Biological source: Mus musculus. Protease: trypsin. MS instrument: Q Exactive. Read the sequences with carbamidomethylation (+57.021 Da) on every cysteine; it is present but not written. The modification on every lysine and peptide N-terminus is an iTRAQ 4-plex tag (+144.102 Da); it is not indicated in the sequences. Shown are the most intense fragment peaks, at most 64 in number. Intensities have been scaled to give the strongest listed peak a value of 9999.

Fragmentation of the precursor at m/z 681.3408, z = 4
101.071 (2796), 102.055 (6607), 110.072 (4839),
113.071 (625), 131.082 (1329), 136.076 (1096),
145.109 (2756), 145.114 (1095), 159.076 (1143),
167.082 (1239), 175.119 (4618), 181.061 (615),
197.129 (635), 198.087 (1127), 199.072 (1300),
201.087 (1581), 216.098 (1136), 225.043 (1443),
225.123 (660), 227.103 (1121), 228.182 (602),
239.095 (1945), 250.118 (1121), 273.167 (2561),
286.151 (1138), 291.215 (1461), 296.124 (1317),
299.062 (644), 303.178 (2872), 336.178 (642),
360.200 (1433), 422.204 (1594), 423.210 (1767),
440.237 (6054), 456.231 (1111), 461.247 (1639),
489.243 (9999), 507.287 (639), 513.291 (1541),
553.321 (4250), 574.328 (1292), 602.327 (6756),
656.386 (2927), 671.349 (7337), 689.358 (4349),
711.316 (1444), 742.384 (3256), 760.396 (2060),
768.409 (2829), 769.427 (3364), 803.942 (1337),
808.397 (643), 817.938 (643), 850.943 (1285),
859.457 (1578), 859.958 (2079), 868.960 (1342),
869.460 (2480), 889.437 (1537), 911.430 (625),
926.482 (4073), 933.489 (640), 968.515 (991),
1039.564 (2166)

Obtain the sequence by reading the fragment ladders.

The precursor sits at m/z 681.3408 with charge 4+, so the neutral mass is 2721.334 Da.

y-ion ladder, read starting at the C-terminus, from H2O plus a proton (19.018):
y1 175.119: +156.101 = R
y2 303.178: +128.059 = Q
y3 440.237: +137.059 = H
y4 553.321: +113.084 = L/I
y6 768.409: +215.088 = a gap (could be N + T, or Q + S, in either order)
y7 869.460: +101.051 = T
y8 926.482: +57.022 = G
y9 1039.564: +113.082 = L/I
Final y -> MH+: 1682.78 = a gap, left open

b ions: N-terminus first, starting mass one proton (1.007):
b1 273.167: +272.160 = Q with the terminal +144.10
b2 360.200: +87.033 = S
b3 489.243: +129.043 = E
b4 602.327: +113.084 = L/I
b5 689.358: +87.031 = S
b6 760.396: +71.038 = A
b7 889.437: +129.041 = E

Joining the ladders at b 889.437 and y 1039.564: 794.35 = a gap, left open

So far the sequence reads QSELSAE<gap 794.35>LGT<gap 215.088>LHQR, with masses in place of the unread parts. L = Leu or Ile.

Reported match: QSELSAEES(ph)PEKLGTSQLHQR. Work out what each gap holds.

ES(ph)PEK(itraq4) accounts for the 794.35 gap (calc. 794.333).
SQ accounts for the 215.088 gap (calc. 215.091).
Its calculated mass is 2721.321 Da, and the precursor gives 2721.334.

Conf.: 0.99
Fragment ions:
mz,ion
101.071,immonium Q
102.055,immonium E
110.072,immonium H
131.082,int(SA-CO)
145.109,intact tag
159.076,int(SA)
175.119,y1+
198.087,int(SQ-H2O)
201.087,int(AE)
216.098,int(SQ)
227.103,int(PE)
273.167,b1+
286.151,y2-NH3+
303.178,y2+
360.200,b2+
423.210,y3-NH3+
440.237,y3+
461.247,a3+
489.243,b3+
513.291,y12+++
553.321,y4+
574.328,a4+
602.327,b4+
656.386,y10++
671.349,b5-H2O+
689.358,b5+
742.384,b6-H2O+
760.396,b6+
768.409,y6+
769.427,y12++
803.942,y13-H3PO4++
869.460,y7+
889.437,b7+
926.482,y8+
1039.564,y9+